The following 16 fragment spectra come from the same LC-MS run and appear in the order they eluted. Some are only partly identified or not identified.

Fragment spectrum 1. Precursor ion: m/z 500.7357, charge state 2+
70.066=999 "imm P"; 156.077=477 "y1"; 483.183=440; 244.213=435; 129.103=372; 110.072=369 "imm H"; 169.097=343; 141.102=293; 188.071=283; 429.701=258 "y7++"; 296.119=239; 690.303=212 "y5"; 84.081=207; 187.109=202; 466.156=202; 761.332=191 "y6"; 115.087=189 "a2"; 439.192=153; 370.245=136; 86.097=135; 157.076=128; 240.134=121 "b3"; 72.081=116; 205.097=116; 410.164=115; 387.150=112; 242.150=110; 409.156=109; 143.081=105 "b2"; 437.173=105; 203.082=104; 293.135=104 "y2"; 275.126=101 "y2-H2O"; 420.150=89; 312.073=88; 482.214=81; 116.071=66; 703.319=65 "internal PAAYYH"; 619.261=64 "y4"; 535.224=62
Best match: AAPAAYYHH
Certainty: 99%
Elemental formula: C47H61N13O12; Share of listed intensity explained: 40%; Bonds covered: 6 of 8; Species: Hermetia illucens; Precursor neutral mass: 999.457 Da

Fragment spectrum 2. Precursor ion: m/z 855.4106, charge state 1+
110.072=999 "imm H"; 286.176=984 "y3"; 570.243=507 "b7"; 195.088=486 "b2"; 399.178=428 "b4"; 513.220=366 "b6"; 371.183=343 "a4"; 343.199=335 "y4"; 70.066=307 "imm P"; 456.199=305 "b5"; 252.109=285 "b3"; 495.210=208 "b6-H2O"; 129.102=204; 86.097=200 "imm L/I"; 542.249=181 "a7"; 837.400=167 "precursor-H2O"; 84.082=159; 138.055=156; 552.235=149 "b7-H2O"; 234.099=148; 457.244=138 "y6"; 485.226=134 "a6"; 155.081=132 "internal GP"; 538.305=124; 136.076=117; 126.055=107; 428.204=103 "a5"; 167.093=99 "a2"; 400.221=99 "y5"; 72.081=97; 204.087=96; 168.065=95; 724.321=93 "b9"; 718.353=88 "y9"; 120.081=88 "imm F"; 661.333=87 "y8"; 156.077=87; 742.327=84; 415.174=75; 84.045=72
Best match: HGGFGGGPGL
Certainty: 99%
Elemental formula: C38H54N12O11; Share of listed intensity explained: 82%; Bonds covered: 8 of 9; Species: Hermetia illucens; Precursor neutral mass: 854.403 Da

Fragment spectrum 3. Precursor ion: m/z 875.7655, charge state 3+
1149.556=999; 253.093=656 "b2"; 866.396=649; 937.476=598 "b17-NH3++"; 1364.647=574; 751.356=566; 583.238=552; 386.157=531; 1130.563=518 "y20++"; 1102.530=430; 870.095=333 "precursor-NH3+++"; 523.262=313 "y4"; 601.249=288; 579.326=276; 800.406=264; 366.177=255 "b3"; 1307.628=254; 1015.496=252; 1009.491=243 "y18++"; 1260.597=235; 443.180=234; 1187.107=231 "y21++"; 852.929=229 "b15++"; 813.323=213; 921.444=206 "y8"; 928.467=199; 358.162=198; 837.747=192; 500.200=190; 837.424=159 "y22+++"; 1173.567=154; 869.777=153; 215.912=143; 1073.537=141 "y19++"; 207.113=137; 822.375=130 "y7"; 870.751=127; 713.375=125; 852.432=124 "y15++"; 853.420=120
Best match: DHINKNAEARNLVNDVSPDGQYR
Certainty: 90%
Elemental formula: C109H173N37O39; Share of listed intensity explained: 34%; Bonds covered: 9 of 22; Species: Hermetia illucens; Precursor neutral mass: 2624.275 Da

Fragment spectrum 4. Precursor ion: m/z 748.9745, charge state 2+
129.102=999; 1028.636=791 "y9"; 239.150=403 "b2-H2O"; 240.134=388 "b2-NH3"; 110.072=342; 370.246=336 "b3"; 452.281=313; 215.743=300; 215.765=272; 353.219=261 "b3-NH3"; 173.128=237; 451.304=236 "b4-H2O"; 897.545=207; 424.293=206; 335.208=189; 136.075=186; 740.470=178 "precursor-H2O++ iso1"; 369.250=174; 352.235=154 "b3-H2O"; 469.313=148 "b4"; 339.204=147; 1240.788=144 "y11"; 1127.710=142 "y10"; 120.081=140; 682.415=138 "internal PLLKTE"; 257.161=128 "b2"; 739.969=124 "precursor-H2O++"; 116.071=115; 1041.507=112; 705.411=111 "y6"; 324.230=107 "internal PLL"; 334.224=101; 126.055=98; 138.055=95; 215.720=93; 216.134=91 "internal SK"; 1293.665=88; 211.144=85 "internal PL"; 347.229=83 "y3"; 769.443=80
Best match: QKLVPLLKTESKL
Certainty: 90%
Elemental formula: C69H125N17O19; Share of listed intensity explained: 47%; Bonds covered: 5 of 12; Species: Hermetia illucens; Precursor neutral mass: 1495.934 Da

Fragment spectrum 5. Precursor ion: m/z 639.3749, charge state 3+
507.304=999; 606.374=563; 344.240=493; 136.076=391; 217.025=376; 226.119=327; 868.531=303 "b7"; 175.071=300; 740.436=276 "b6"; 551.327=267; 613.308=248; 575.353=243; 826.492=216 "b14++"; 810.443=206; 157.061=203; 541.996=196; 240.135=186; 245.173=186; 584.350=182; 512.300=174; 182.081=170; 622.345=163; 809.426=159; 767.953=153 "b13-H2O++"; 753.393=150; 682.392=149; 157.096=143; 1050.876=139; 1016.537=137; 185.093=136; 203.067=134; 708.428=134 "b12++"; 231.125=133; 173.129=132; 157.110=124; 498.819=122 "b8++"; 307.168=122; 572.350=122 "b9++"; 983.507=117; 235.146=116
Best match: LVRELEKKFSGKHVVF
Certainty: 90%
Elemental formula: C90H146N24O22; Share of listed intensity explained: 15%; Bonds covered: 6 of 15; Species: Hermetia illucens; Precursor neutral mass: 1915.103 Da

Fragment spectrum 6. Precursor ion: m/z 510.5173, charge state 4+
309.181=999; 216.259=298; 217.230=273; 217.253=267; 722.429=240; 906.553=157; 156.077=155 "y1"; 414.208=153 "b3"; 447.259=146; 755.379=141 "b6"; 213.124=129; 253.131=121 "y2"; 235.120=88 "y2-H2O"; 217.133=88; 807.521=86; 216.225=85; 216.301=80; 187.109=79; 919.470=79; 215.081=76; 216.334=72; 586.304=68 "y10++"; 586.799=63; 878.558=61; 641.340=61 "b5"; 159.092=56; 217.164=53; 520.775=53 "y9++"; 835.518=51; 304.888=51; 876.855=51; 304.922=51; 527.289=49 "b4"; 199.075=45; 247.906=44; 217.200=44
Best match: REQLNNLMTTLRSTQPH
Certainty: 99%
Elemental formula: C84H143N29O28S; Share of listed intensity explained: 19%; Bonds covered: 8 of 16; Species: Hermetia illucens; Precursor neutral mass: 2038.040 Da

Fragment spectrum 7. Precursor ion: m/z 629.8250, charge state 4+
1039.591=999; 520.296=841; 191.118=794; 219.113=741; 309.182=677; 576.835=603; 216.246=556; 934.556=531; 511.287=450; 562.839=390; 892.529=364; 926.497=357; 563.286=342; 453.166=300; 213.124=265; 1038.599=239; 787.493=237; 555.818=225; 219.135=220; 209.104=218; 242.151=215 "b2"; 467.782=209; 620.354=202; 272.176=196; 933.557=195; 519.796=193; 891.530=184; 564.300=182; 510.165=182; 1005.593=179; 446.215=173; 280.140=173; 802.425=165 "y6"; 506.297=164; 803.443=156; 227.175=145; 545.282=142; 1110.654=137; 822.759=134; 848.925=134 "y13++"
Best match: LQWIAAHPYKDEYVVKQQHY
Certainty: 60%
Precursor neutral mass: 2515.271 Da

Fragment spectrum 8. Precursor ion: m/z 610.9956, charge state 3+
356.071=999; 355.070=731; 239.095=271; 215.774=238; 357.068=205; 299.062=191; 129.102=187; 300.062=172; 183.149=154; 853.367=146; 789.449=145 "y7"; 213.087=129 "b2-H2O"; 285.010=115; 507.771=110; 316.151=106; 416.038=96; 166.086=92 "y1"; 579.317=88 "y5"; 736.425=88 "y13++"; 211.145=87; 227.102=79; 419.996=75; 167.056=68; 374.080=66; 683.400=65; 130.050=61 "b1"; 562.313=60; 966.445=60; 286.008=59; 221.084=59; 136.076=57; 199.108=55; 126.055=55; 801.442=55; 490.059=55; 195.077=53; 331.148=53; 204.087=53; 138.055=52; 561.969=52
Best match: [Acetyl]-STEGNKRNIPIKLGDF
Certainty: 90%
Elemental formula: C80H131N23O26; Share of listed intensity explained: 11%; Bonds covered: 5 of 15; Species: Hermetia illucens; Precursor neutral mass: 1829.965 Da

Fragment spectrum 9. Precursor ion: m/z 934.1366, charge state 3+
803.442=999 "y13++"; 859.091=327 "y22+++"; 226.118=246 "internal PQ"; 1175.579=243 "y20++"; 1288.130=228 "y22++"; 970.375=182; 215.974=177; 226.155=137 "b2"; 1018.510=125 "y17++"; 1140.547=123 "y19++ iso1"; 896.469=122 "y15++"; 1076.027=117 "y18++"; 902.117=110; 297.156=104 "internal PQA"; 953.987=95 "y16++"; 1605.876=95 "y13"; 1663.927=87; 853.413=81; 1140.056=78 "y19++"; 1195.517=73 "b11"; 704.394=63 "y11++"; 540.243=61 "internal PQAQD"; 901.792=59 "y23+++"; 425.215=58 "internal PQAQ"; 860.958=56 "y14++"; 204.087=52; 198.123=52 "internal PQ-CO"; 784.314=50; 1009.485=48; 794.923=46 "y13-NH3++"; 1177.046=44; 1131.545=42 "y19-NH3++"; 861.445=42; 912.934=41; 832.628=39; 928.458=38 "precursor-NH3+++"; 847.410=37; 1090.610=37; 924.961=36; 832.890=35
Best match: PKPQAQDEDADPTPYLFVSLEQRR
Certainty: 90%
Elemental formula: C123H190N34O41; Share of listed intensity explained: 77%; Bonds covered: 11 of 23; Species: Hermetia illucens; Precursor neutral mass: 2799.388 Da

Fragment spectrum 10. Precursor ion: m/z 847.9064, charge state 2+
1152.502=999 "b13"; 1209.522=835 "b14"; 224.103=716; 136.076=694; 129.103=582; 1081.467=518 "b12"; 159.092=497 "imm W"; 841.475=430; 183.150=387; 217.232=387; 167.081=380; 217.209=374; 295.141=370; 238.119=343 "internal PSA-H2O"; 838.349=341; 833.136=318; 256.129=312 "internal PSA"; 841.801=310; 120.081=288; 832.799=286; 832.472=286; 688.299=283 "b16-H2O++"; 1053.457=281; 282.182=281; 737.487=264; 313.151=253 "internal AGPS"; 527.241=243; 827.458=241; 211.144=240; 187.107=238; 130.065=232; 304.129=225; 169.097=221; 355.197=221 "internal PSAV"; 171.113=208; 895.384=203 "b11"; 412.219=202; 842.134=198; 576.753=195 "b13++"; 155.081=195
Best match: AGSWGGHGGAGWAGPSAVL
Certainty: 90%
Elemental formula: C76H107N23O22; Share of listed intensity explained: 33%; Bonds covered: 4 of 18; Species: Hermetia illucens; Precursor neutral mass: 1693.798 Da

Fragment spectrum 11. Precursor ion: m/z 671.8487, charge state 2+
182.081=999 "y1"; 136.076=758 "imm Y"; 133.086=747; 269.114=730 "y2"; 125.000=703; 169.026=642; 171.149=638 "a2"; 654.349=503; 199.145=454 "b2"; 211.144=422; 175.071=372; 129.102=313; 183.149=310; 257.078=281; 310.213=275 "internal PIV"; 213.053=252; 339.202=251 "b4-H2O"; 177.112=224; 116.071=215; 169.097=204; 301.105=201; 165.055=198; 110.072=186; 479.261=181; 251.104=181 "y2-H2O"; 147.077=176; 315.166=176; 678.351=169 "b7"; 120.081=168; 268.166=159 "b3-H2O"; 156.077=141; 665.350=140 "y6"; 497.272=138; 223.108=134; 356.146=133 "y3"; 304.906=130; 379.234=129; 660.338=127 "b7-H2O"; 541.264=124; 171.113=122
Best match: VVSAYSAPIVSSY
Certainty: 90%
Elemental formula: C62H95N13O20; Share of listed intensity explained: 40%; Bonds covered: 5 of 12; Species: Hermetia illucens; Precursor neutral mass: 1341.683 Da

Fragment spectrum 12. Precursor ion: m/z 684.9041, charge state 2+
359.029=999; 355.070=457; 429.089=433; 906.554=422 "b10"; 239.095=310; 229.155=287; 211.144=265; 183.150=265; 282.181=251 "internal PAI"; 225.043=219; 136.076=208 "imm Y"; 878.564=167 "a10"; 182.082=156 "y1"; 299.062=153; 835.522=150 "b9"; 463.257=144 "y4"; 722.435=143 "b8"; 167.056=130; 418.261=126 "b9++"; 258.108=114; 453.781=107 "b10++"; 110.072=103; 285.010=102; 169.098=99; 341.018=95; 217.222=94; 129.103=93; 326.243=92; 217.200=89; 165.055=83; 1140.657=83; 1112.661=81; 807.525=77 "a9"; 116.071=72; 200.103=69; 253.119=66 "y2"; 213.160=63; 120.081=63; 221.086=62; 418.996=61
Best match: AARLAAPAIAPLAY
Certainty: 90%
Elemental formula: C64H105N17O16; Share of listed intensity explained: 29%; Bonds covered: 5 of 13; Species: Hermetia illucens; Precursor neutral mass: 1367.794 Da

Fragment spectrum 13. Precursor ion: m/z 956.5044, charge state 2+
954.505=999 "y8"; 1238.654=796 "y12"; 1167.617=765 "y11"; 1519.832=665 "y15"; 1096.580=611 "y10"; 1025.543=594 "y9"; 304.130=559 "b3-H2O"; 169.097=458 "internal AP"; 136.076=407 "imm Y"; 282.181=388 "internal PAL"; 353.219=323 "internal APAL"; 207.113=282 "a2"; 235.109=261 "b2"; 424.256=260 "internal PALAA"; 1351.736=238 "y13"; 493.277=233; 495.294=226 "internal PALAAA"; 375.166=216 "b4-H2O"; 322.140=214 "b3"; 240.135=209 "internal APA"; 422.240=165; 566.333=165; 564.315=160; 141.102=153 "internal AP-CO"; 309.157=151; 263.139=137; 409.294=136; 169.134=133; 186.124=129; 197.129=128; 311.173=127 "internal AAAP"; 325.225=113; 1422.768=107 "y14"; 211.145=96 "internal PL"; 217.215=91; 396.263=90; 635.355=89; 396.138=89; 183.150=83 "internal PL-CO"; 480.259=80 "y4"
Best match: AYSAPALAAAAPLTYAARY
Certainty: 99%
Elemental formula: C89H134N22O25; Share of listed intensity explained: 82%; Bonds covered: 11 of 18; Precursor neutral mass: 1910.994 Da

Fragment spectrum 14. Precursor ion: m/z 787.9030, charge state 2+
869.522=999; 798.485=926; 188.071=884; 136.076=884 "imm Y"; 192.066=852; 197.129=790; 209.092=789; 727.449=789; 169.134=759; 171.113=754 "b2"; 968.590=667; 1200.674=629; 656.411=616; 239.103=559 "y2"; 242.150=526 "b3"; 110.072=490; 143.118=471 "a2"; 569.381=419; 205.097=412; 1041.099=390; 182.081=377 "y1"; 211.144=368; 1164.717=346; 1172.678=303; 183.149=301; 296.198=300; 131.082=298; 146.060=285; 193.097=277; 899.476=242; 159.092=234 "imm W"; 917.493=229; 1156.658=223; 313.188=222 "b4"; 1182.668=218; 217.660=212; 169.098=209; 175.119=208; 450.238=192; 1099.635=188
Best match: LGAAPVGGAWASGAGLGY
Certainty: 90%
Elemental formula: C72H107N19O21; Share of listed intensity explained: 21%; Bonds covered: 5 of 17; Species: Hermetia illucens; Precursor neutral mass: 1573.791 Da

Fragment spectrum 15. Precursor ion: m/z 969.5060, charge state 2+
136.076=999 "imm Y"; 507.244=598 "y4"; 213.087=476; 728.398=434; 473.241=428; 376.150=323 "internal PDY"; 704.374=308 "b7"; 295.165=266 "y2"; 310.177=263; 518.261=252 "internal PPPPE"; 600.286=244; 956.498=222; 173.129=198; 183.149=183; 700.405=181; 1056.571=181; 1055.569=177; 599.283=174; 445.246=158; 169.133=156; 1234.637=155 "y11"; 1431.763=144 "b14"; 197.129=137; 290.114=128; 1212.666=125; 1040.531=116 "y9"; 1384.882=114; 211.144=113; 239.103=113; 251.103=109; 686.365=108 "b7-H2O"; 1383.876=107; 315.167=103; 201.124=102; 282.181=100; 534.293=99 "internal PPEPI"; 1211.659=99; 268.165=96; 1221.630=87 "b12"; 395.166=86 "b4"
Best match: EGAHLPVPPPPEPIPDYI
Certainty: 90%
Elemental formula: C92H136N20O26; Share of listed intensity explained: 42%; Bonds covered: 6 of 17; Species: Hermetia illucens; Precursor neutral mass: 1936.997 Da

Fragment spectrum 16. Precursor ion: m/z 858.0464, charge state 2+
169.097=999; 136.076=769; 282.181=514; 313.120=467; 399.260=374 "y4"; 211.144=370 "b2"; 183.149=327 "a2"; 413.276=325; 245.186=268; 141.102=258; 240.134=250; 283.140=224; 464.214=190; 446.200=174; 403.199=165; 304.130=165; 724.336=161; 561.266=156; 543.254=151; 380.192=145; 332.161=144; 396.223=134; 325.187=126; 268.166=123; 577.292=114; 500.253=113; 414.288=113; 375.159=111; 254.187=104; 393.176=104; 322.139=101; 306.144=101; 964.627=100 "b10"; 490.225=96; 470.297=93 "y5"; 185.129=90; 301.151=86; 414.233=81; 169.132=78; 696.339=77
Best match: PIIKTGIIGAPAIAPLGL
Certainty: 60%
Precursor neutral mass: 1714.078 Da
Likely also present: AAYSALPAAYSAYPAIL (2+, m/z 856.95): y2 245.186, b3 306.144, b4 393.176, y4 413.276, b5 464.214

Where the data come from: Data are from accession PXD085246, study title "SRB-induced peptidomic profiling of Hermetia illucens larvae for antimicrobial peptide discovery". Source organism: Hermetia illucens. The sample: material: whole larvae; time: fifth-instar larvae, 24 h after challenge; treatment: untreated control; extract: 8 M urea lysate, ultrafiltration filtrate (peptides). Measurement was carried out with no protease digestion. Instrument = Q Exactive HF-X; fragmentation = HCD.